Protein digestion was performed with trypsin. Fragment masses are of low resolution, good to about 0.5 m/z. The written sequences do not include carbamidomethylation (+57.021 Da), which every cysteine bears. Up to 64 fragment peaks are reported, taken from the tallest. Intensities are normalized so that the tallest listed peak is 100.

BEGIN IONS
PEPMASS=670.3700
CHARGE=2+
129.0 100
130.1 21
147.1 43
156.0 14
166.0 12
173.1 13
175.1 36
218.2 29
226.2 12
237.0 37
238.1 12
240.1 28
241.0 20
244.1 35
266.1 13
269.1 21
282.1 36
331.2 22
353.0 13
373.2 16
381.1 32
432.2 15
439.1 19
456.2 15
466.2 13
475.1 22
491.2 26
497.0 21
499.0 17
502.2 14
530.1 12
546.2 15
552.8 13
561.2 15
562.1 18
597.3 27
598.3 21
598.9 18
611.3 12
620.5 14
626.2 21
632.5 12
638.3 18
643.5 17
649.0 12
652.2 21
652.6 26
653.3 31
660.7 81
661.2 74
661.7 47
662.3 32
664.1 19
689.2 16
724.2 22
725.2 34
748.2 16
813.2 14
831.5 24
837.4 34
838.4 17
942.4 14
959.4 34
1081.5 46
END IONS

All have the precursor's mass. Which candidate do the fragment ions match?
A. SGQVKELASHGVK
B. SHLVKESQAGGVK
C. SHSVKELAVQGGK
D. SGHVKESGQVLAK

Answer: D

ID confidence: secure, 99%
Assigned peaks: 129.0 y1-H2O, 147.1 y1, 218.2 y2, 282.1 b3, 331.2 y3, 381.1 b4, 491.2 b5-H2O, 597.3 b12++ or y6-H2O, 638.3 b6, 661.2 prec-H2O++, 725.2 b7, 831.5 y8, 959.4 y9